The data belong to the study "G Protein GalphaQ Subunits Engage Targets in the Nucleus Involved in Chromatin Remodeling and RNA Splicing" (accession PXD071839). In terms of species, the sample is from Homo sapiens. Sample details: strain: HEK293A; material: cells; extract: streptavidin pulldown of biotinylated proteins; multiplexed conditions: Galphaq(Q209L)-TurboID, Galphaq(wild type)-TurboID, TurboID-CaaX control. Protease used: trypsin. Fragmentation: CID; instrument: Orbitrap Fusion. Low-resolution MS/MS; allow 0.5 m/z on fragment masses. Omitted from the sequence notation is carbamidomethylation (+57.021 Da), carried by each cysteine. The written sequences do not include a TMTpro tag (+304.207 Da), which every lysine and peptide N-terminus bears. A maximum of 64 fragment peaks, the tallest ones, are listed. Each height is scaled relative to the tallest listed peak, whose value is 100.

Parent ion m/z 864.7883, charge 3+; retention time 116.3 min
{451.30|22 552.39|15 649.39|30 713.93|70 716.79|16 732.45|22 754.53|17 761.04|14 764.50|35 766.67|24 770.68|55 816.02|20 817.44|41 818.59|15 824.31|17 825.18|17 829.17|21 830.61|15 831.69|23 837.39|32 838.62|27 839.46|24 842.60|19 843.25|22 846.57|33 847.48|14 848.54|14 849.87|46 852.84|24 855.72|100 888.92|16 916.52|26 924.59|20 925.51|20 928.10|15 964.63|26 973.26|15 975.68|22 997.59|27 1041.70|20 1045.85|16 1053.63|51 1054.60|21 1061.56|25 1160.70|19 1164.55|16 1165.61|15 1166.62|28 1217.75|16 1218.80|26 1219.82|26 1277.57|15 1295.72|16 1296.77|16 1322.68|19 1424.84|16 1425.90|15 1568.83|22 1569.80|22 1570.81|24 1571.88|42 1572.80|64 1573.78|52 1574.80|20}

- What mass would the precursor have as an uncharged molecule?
  2591.343 Da [(m/z − 1.00728) × 3].

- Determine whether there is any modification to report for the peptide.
  No modification to report.

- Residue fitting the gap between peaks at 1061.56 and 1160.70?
  Gap 99.14: valine (V), residue mass 99.07.

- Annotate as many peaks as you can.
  {"b9(2+) or y17(3+)": 649.39, "b10(2+)": 713.93, "y12(2+)": 716.79, "y13(2+)": 766.67, "b11(2+)": 770.68, "y7": 817.44, "y7 13C": 818.59, "y8": 916.52, "y17-H2O(2+)": 964.63, "b15(2+)": 1045.85, "y9": 1053.63, "y9 13C": 1054.60, "b7": 1061.56, "b8": 1160.70, "y10": 1166.62, "y11": 1295.72, "y11 13C": 1296.77}

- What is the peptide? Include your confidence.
  NVEGVEEVHELHVWQLAGSR
Confidence: firm